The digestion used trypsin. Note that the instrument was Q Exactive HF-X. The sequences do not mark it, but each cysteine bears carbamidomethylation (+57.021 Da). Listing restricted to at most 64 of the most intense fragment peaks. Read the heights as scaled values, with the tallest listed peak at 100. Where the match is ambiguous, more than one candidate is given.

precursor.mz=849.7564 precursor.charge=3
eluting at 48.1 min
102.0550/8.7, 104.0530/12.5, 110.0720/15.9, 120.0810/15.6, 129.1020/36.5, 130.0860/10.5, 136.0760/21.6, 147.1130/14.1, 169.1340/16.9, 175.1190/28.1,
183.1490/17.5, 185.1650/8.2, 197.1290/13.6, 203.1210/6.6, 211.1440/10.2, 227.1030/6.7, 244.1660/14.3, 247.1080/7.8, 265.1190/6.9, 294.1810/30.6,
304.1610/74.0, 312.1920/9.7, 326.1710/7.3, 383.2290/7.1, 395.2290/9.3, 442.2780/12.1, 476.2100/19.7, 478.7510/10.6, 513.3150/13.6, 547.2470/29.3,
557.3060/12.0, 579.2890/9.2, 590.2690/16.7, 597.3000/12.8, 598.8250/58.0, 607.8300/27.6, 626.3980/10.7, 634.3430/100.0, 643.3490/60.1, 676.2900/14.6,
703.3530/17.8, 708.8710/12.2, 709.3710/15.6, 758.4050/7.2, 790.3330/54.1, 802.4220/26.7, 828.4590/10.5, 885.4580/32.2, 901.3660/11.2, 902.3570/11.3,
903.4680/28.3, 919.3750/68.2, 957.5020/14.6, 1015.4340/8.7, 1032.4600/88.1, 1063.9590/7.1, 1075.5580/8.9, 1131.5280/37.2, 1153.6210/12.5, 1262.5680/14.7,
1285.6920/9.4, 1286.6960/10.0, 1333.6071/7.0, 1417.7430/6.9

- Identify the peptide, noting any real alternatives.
  SLDHHIVTPLTAMVIENEAGDER
Conf.: very strong, 99%

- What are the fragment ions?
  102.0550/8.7 [imm. E], 104.0530/12.5 [imm. M], 110.0720/15.9 [imm. H], 120.0810/15.6 [unknown], 129.1020/36.5 [unknown], 130.0860/10.5 [unknown], 136.0760/21.6 [unknown], 147.1130/14.1 [unknown], 169.1340/16.9 [unknown], 175.1190/28.1 [y1],
183.1490/17.5 [int(PL-CO)], 185.1650/8.2 [unknown], 197.1290/13.6 [unknown], 203.1210/6.6 [unknown], 211.1440/10.2 [int(PL)], 227.1030/6.7 [unknown], 244.1660/14.3 [unknown], 247.1080/7.8 [unknown], 265.1190/6.9 [y5-H2O++], 294.1810/30.6 [int(TPL-H2O)],
304.1610/74.0 [y2], 312.1920/9.7 [int(TPL)], 326.1710/7.3 [unknown], 383.2290/7.1 [int(PLTA)], 395.2290/9.3 [unknown], 442.2780/12.1 [unknown], 476.2100/19.7 [y4], 478.7510/10.6 [unknown], 513.3150/13.6 [unknown], 547.2470/29.3 [y5],
557.3060/12.0 [b10++], 579.2890/9.2 [unknown], 590.2690/16.7 [b5], 597.3000/12.8 [unknown], 598.8250/58.0 [b11-H2O++], 607.8300/27.6 [b11++], 626.3980/10.7 [unknown], 634.3430/100.0 [b12-H2O++], 643.3490/60.1 [b12++], 676.2900/14.6 [y6],
703.3530/17.8 [b6], 708.8710/12.2 [b13++], 709.3710/15.6 [b13++ 13C], 758.4050/7.2 [b14++], 790.3330/54.1 [y7], 802.4220/26.7 [b7], 828.4590/10.5 [unknown], 885.4580/32.2 [b8-H2O], 901.3660/11.2 [y8-H2O], 902.3570/11.3 [y8-NH3],
903.4680/28.3 [b8], 919.3750/68.2 [y8], 957.5020/14.6 [unknown], 1015.4340/8.7 [y9-NH3], 1032.4600/88.1 [y9], 1063.9590/7.1 [unknown], 1075.5580/8.9 [unknown], 1131.5280/37.2 [y10], 1153.6210/12.5 [unknown], 1262.5680/14.7 [y11],
1285.6920/9.4 [b12], 1286.6960/10.0 [b12 13C], 1333.6071/7.0 [y12], 1417.7430/6.9 [unknown]